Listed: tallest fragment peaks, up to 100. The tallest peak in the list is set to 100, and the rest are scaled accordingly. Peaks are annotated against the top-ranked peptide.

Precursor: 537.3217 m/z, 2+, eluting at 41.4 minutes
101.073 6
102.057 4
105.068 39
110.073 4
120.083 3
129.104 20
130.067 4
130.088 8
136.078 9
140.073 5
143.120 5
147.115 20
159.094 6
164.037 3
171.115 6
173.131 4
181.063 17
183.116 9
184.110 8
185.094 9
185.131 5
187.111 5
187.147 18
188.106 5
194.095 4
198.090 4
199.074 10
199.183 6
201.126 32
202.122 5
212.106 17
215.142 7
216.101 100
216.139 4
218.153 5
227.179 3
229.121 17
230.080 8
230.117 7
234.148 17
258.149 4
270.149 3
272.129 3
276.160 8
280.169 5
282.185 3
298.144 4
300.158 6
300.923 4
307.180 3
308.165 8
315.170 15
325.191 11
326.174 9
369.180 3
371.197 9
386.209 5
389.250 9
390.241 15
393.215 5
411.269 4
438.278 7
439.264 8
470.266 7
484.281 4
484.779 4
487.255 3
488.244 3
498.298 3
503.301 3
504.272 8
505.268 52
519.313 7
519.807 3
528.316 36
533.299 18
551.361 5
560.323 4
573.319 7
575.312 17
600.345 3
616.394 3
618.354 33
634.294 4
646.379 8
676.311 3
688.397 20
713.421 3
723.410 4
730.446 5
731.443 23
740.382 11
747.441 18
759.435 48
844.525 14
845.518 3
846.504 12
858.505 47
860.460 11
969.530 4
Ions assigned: 147.115: y1 +K; 234.148: y2 +S; 390.241: y4 +GV; 505.268: y5 +N[Deamidated]; 618.354: y6 +I; 731.443: y7 +L; 844.525: y8 +I; 230.117: b2 +QT; 129.104: y1-H2O; 130.088: y1-NH3; 216.139: y2-H2O; 487.255: y5-H2O; 488.244: y5-NH3; 600.345: y6-H2O; 212.106: b2-H2O; 325.191: b3-H2O; 326.174: b3-NH3; 438.278: b4-H2O; 439.264: b4-NH3; 551.361: b5-H2O; 723.410: b7-H2O; 101.073: a1; 202.122: a2; 528.316: p-H2O^2+; 272.129: internal-N[Deamidated]GV
Best match: QTILIN[Deamidated]GVSK - 0.99
Modified residues: deamidation on N6 | Mass error: +14.9 ppm | Share of listed intensity explained: 31% | Cleavages seen: 7 of 9 | Residues the ladder does not order: Q1-T2, G7-V8

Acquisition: Conditions of this sample: material: bacterial cells; medium: meat simulation medium; time: exponential growth phase. Cleaved with trypsin. The instrument in this experiment was Q Exactive HF-X; ions were fragmented by HCD.